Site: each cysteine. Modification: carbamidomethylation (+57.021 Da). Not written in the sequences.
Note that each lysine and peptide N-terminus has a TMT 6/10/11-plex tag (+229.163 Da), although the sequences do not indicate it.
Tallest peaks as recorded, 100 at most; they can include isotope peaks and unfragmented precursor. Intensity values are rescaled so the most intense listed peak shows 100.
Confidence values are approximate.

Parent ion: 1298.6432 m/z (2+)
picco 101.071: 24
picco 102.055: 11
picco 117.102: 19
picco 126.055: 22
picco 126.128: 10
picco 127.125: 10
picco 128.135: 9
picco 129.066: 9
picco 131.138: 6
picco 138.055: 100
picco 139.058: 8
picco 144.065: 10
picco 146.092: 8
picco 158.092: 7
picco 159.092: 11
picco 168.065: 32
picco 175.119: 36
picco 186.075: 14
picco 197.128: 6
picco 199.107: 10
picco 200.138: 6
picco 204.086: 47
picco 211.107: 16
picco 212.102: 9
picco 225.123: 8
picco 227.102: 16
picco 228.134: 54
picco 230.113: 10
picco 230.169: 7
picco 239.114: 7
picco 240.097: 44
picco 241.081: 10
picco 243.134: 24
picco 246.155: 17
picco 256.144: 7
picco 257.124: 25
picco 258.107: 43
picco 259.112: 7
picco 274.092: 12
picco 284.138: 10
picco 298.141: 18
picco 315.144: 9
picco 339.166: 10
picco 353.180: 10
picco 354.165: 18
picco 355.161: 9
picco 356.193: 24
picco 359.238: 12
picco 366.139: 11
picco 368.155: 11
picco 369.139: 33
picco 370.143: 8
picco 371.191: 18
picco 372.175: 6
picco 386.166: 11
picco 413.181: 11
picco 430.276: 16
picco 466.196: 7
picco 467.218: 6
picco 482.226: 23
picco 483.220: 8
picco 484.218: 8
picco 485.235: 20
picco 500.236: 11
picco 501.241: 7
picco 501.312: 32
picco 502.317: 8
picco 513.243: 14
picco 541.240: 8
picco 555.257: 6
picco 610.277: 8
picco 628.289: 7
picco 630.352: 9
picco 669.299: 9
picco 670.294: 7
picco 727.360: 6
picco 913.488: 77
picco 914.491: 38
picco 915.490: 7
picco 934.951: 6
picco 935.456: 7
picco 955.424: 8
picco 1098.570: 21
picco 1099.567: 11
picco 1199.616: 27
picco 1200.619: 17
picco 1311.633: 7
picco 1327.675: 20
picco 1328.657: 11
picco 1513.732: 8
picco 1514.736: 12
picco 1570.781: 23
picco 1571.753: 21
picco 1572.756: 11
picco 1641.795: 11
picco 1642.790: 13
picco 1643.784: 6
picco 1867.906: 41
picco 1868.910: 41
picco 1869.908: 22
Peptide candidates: {"QELEPEAGWQTGQPWEAALAR": 0.90}
PTMs: only the fixed ones; Elemental formula: C113[13C]4H175N30[15N]O36; Theoretical neutral mass: 2595.2921 Da; Intensity explained: 50%; Neutral mass: 2595.272 Da; Termini: one end was not made by the enzyme; Order not fixed by the main ion series: Q1-E4, P5-E6, G12-Q13, P14-W15
Annotated peaks: imm(Q) (101.071) | imm(E) (102.055) | reporter (126.128) | reporter (127.125) | reporter (128.135) | reporter (131.138) | y1-NH3 (158.092) | imm(W) (159.092) | y1 (175.119) | tag ion (230.169) | int EAG-H2O (240.097) | y2 (246.155) | int EAG (258.107) | int EAG isotope (259.112) | int PEA (298.141) | int AGW (315.144) | int ELE-H2O (354.165) | int PEAG (355.161) | y3 (359.238) | int ELE (372.175) | int PWE (413.181) | y4 (430.276) | int PWEA (484.218) | y5 (501.312) | y5 isotope (502.317) | int QPWE (541.240) | int PWEAA (555.257) | y6 (630.352) | int PEAGWQ (669.299) | y8 (913.488) | y8 isotope (914.491) | y8 2nd isotope (915.490) | y10 (1098.570) | y10 isotope (1099.567) | y11 (1199.616) | y11 isotope (1200.619) | y12 (1327.675) | y13 (1513.732) | y13 isotope (1514.736) | y14 (1570.781) | y15 (1641.795) | y15 isotope (1642.790) | y15 2nd isotope (1643.784) | y17 (1867.906) | y17 isotope (1868.910) | y17 2nd isotope (1869.908)

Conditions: Sample source (organism): Canis lupus familiaris. The study profiles cerebrospinal fluid proteins in dogs with intervertebral disc herniation and in healthy control dogs, to find disease-related proteins and pathways. Nine affected and six healthy dogs were labelled with TMT 10-plex across two multiplexed experiments, each including a pooled internal standard. Metabolomics was done separately. Conditions of this sample: material: cerebrospinal fluid; multiplexed groups: intervertebral disc herniation and healthy control, with pooled internal standard. Enzyme used for proteolysis: trypsin. For these measurements the instrument was Q Exactive Plus.